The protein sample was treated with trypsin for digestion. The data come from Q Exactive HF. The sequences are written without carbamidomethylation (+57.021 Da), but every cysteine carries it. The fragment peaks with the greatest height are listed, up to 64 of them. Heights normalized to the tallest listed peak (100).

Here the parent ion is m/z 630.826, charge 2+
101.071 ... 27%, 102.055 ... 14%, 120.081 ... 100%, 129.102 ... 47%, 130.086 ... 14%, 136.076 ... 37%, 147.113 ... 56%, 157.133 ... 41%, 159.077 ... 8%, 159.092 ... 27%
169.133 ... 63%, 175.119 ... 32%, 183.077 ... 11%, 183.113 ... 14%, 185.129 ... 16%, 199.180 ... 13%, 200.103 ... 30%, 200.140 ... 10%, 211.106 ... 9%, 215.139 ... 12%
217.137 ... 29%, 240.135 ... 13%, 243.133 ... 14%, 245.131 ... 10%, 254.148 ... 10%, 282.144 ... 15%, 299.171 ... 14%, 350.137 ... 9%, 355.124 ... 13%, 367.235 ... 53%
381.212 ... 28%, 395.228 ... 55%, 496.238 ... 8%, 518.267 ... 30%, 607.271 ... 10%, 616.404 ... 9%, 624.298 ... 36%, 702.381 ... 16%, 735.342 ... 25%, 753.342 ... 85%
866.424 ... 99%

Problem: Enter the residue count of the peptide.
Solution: 11 residues.

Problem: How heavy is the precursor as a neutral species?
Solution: Multiplying (m/z − 1.00728) by 2 gives a neutral mass of 1259.637 Da.

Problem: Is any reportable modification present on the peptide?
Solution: Yes, namely cyclisation to pyroglutamate on the N-terminus.

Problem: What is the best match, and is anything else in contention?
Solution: [Gln->pyro-Glu]-QVALLEQDYAK
Reliability: very strong

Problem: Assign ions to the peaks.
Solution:
101.071 Q immonium
102.055 E immonium
129.102 y1-H2O
130.086 y1-NH3
136.076 Y immonium
147.113 y1
157.133 internal AL-CO
183.113 a2
185.129 internal AL
200.140 y2-H2O
211.106 b2
215.139 internal LE-CO
243.133 internal LE
254.148 a3
282.144 b3
367.235 a4
381.212 y3
395.228 b4
496.238 y4
607.271 y5-NH3
624.298 y5
753.342 y6
866.424 y7

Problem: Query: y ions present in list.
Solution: y1, y3, y4, y5, y6 and y7.

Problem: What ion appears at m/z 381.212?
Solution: It is y3 at m/z 381.212: the last 3 residues (YAK), charge 1+.

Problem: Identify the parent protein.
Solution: Translation elongation factor Ts (tsf, A0ACD4B1G6, Microbacterium maritypicum), residues 238 to 248.